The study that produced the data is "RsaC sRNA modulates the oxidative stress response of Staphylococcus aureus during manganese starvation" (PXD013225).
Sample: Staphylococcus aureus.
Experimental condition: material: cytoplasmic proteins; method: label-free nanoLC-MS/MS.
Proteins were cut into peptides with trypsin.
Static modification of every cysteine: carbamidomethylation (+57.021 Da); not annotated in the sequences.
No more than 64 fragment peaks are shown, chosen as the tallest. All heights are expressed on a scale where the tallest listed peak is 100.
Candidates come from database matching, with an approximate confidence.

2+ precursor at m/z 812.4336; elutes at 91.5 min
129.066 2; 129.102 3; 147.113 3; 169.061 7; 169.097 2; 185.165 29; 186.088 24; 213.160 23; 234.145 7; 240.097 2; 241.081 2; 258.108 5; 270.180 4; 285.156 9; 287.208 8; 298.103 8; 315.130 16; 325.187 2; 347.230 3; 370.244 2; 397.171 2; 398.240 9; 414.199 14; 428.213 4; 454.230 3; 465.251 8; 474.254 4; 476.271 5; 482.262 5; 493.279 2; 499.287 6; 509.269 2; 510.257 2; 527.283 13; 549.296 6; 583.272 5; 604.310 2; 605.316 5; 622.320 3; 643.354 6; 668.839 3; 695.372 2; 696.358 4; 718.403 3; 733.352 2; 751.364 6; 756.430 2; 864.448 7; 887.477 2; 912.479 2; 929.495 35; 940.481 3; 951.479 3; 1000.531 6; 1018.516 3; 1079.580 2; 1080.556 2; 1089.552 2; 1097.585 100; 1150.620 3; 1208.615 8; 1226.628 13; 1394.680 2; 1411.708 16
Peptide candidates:
1. IVGQEPAPNLEEISK [firm, 99%]
PTMs: none
Cleavages seen: 12 of 14
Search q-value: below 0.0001
Residues the ladder does not order: I1-V2, P8-N9
Marked peaks:
129.102: y1-H2O
147.113: y1
169.097: int PA
185.165: a2
186.088: int GQ
213.160: b2
234.145: y2
240.097: int QE-H2O
258.108: int QE
270.180: b3
285.156: int VGQ
315.130: int GQE
325.187: int PNL
347.230: y3
370.244: a4
398.240: b4
414.199: int VGQE
454.230: int PNLE
465.251: y8 2+
476.271: y4
493.279: int PAPNL
499.287: a5
509.269: b5-H2O
510.257: b5-NH3
527.283: b5
549.296: y10 2+
583.272: int PNLEE
605.316: y5
622.320: int PAPNLE
668.839: y12-H2O 2+
695.372: b7
696.358: int PNLEEI
718.403: y6
929.495: y8
1000.531: y9
1079.580: y10-H2O
1080.556: y10-NH3
1097.585: y10
1208.615: y11-H2O
1226.628: y11
1394.680: y13-NH3
1411.708: y13